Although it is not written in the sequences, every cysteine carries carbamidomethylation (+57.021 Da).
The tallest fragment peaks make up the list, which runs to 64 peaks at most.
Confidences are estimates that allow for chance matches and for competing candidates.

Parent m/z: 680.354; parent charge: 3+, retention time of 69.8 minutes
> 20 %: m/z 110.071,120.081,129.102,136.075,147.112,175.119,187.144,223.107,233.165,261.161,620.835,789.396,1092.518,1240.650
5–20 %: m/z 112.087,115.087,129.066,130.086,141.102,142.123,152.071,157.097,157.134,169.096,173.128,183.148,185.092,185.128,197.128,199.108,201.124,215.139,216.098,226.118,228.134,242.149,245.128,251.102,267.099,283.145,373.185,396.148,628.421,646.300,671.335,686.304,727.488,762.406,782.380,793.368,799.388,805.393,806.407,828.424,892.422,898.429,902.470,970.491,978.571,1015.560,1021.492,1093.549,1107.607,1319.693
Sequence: SPDTGLDLPQLLYHVENK
Probability correct: 90%
Chemical formula: C91H143N23O30; Theoretical neutral mass: 2038.0371 Da; Species: Mus musculus; Order not fixed by the main ion series: S1-P2, D3-D7, P9-Q10, Y13-E16
Annotated peaks:
| m/z | ion |
|---|---|
| 110.071 | imm. H |
| 129.102 | y1-H2O |
| 130.086 | y1-NH3 |
| 136.075 | imm. Y |
| 147.112 | y1 |
| 157.097 | a2 |
| 185.092 | b2 |
| 261.161 | y2 |
| 620.835 | y10++ |
| 686.304 | b7 |
| 789.396 | y6 |
| 799.388 | b8 |
| 902.470 | y7 |
| 1015.560 | y8 |
| 1240.650 | y10 |

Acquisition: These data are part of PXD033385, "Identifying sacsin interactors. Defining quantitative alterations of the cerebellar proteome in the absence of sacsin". Species listed for the study: Homo sapiens and Mus musculus. Conditions of this sample: strain: C57BL/6; material: cerebellum; genotype: Sacs knockout; extract: whole tissue lysate (8 M urea); method: Orbitrap Exploris 480. For digestion, trypsin was used. The data were collected using HCD fragmentation.